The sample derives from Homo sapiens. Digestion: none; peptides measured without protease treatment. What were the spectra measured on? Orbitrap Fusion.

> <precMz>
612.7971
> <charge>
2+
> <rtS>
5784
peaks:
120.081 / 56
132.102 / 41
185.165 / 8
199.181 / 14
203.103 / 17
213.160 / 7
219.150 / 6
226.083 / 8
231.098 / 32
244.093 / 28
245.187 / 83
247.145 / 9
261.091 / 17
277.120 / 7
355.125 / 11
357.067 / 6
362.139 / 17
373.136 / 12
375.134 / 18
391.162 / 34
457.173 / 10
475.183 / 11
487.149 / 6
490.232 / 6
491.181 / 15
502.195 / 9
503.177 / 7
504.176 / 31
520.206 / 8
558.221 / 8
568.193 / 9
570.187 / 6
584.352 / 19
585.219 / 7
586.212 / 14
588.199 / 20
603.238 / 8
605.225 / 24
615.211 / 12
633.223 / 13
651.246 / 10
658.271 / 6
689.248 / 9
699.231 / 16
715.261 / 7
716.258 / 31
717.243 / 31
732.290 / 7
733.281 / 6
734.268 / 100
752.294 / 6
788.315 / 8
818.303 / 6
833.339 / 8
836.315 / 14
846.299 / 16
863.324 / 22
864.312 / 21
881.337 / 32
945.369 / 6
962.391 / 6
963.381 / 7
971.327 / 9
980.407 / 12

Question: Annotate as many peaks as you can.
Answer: immonium F = 120.081, y1 = 132.102, int VL-CO = 185.165, a2 = 203.103, int VL = 213.160, int FV-CO = 219.150, int EN-H2O = 226.083, b2 = 231.098, int EN = 244.093, y2 = 245.187, int FV = 247.145, int EM = 261.091, int EF = 277.120, int ENE-H2O = 355.125, b3 = 362.139, int ENE = 373.136, int MEN = 375.134, int NEF = 391.162, int NEFV = 490.232, b4 = 491.181, int EMEN = 504.176, int ENEF = 520.206, b5-NH3 = 588.199, b5 = 605.225, b6-H2O = 716.258, b6-NH3 = 717.243, b6 = 734.268, b7-H2O = 863.324, b7-NH3 = 864.312, b7 = 881.337, b8-H2O = 962.391, b8-NH3 = 963.381, b8 = 980.407

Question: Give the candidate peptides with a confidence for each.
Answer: TEMENEFVLI, near certain

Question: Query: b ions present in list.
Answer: b2, b3, b4, b5, b6, b7 and b8.